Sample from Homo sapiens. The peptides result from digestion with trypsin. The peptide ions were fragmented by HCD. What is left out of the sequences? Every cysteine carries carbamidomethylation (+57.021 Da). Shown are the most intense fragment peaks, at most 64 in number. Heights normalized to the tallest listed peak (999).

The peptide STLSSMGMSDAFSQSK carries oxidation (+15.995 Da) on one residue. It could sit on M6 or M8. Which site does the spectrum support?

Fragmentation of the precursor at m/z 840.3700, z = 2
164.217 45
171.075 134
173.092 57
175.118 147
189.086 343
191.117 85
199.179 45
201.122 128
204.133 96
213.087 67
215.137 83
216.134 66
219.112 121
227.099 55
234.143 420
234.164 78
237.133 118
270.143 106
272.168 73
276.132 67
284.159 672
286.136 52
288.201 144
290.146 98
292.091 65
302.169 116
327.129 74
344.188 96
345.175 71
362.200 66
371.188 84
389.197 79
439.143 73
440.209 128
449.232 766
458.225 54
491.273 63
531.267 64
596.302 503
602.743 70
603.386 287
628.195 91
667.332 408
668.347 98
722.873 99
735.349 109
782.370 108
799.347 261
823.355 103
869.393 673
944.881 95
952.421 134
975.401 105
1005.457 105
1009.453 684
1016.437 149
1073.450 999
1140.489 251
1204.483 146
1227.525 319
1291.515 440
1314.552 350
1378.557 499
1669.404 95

M8 is the site: STLSSMGM(ox)SDAFSQSK. When tested against y9 at 1016.437 and y10 at 1073.450, the placement at M8 holds and the placement at M6 does not.

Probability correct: 99%
Marked peaks:
171.075 → b2-H2O
189.086 → b2
191.117 → AF-CO internal
201.122 → LS internal
215.137 → TL internal
216.134 → y2-H2O
219.112 → AF internal
234.143 → y2
284.159 → b3-H2O
292.091 → GM(ox)S internal
302.169 → b3
344.188 → y3-H2O
345.175 → y3-NH3
362.200 → y3
371.188 → b4-H2O
389.197 → b4
449.232 → y4
458.225 → b5-H2O
596.302 → y5
602.743 → y11^2
667.332 → y6
782.370 → y7
869.393 → y8
1009.453 → y10-CH4SO
1016.437 → y9
1073.450 → y10
1140.489 → y11-CH4SO
1204.483 → y11
1227.525 → y12-CH4SO
1291.515 → y12
1314.552 → y13-CH4SO
1378.557 → y13